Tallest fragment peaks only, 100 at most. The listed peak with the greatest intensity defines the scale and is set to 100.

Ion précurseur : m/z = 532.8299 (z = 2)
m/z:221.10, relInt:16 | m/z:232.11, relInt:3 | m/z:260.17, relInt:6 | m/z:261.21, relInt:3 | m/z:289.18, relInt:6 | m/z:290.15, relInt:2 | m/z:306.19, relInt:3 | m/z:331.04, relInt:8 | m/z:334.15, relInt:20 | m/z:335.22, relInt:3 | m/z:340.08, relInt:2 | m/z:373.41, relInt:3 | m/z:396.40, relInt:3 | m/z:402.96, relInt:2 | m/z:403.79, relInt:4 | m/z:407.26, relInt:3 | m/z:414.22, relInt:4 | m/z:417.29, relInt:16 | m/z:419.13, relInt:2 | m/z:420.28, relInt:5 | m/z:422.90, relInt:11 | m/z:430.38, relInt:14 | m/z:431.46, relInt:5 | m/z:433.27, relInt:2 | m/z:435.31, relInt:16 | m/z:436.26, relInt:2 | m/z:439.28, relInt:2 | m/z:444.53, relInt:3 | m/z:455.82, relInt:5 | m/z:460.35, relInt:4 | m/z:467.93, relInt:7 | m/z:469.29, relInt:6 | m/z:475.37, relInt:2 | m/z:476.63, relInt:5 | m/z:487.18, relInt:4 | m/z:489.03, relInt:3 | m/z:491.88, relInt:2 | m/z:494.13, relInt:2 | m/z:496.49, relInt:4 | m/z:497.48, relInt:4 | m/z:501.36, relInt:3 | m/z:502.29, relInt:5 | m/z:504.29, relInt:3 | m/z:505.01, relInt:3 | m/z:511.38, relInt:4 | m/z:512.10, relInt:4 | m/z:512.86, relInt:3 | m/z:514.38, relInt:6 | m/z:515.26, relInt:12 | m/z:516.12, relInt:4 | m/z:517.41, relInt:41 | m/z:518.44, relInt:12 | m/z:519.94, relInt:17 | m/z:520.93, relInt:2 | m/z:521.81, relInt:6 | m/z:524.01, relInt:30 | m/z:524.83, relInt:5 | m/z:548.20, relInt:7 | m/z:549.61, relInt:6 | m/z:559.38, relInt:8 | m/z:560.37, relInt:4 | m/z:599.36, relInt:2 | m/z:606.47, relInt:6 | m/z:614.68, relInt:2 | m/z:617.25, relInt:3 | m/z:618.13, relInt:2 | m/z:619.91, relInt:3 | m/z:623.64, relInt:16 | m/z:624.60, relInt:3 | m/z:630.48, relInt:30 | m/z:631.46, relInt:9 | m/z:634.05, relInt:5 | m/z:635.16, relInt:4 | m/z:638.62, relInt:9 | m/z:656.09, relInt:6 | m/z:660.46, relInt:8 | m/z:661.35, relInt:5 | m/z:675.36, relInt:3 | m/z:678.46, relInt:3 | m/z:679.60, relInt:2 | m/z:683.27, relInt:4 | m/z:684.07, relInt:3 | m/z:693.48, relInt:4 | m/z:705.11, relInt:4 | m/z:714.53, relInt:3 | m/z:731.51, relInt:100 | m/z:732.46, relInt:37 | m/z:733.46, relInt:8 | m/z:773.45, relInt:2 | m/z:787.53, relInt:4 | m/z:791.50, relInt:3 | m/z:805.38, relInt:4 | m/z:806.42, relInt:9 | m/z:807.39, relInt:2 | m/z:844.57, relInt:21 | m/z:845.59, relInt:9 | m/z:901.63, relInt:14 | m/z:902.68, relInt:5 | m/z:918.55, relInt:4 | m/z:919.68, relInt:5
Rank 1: YGITLSGILK
Reliability: very high
Also possible: none close
Monoisotopic mass: 1063.6277 Da | Error: +16.4 ppm | Matched intensity: 56% | Bond coverage: 9 of 9 | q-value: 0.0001 | Observed mass: 1063.645 Da | Residues whose order the peaks leave open: none
Assigned peaks:
  221.10 b2
  260.17 y2
  306.19 a3
  334.15 b3
  373.41 y3
  407.26 a4
  417.29 b4-H2O
  422.90 y8++
  430.38 y4
  431.46 y4 isotope
  435.31 b4
  436.26 b4 isotope
  517.41 y5
  518.44 y5 isotope
  524.01 parent-H2O++
  630.48 y6
  631.46 y6 isotope
  714.53 y7-NH3
  731.51 y7
  732.46 y7 isotope
  787.53 b8-H2O
  844.57 y8
  845.59 y8 isotope
  901.63 y9
  902.68 y9 isotope
  918.55 b9

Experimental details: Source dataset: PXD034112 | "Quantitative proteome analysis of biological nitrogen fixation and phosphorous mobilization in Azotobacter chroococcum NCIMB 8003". Recorded for this sample: organism: Azotobacter chroococcum; strain: NCIMB 8003; material: cells. Proteins were subjected to digestion with trypsin. Mass spectrometer Orbitrap Fusion, fragmentation CID. Expect fragment mass errors of up to 0.5 m/z.